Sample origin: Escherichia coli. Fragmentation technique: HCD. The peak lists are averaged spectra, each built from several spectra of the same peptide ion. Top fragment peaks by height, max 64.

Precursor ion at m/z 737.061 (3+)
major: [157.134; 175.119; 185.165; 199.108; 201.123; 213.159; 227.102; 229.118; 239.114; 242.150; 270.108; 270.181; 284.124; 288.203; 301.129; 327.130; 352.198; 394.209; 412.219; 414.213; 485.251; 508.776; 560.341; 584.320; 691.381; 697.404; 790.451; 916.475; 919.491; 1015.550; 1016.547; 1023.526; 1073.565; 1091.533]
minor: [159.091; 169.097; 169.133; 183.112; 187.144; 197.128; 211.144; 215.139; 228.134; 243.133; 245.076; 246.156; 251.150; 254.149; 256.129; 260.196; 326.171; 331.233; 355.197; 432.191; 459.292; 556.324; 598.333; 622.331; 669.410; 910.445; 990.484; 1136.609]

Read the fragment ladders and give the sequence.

The precursor, m/z 737.061 with charge state 3+, has neutral mass 2208.161 Da.

Reading from the C-terminal end, the y series starts at water plus a proton (19.018):
y2 260.196: +241.178 = maybe K + L/I; order not shown
y3 331.233: +71.037 = A
y4 459.292: +128.059 = Q
y5 560.341: +101.049 = T
y6 691.381: +131.040 = M
y7 790.451: +99.070 = V
y8 919.491: +129.040 = E
y9 1016.547: +97.056 = P
y10 1073.565: +57.018 = G
Remainder from the last y ion to MH+: 1135.60 = an unresolved gap

In the b series, reading runs from the N-terminus and begins at a proton (1.007):
b2 301.129: +300.122 = maybe H + Y, or N + W; order not shown
b3 414.213: +113.084 = L/I
b4 485.251: +71.038 = A
b5 584.320: +99.069 = V
b6 697.404: +113.084 = L/I
b? 1023.526: +326.122 = possibly Y + Y
b? 1136.609: +113.083 = L/I

The steps fix [300.122]LAVL[326.122]LGPEVMTQA[241.178], where a mass stands for residues that they leave open. L = Leu or Ile.

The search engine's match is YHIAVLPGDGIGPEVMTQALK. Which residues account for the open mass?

300.122: YH, 300.122 by calculation
326.122: PGDG, 326.123 by calculation
241.178: LK, 241.179 by calculation
Calculated mass 2208.161 Da; observed 2208.161 Da.

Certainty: 99%
Fragment matches:
697.404,b6
1073.565,y10
584.320,b5
1016.547,y9
1023.526,b10
691.381,y6
790.451,y7
327.130,PGDG internal
301.129,b2
508.776,y9(2+)
560.341,y5
284.124,GPE internal
414.213,b3
185.165,VL-CO internal
485.251,b4
919.491,y8
270.108,PGD internal
227.102,PE internal
201.123,EV-CO internal
213.159,VL internal
229.118,EV internal
199.108,PE-CO internal
669.410,a6
1136.609,b11
556.324,a5
326.171,PEV internal
228.134,GIG internal
260.196,y2
331.233,y3
459.292,y4
432.191,MTQA internal
251.150,HI internal
211.144,LP internal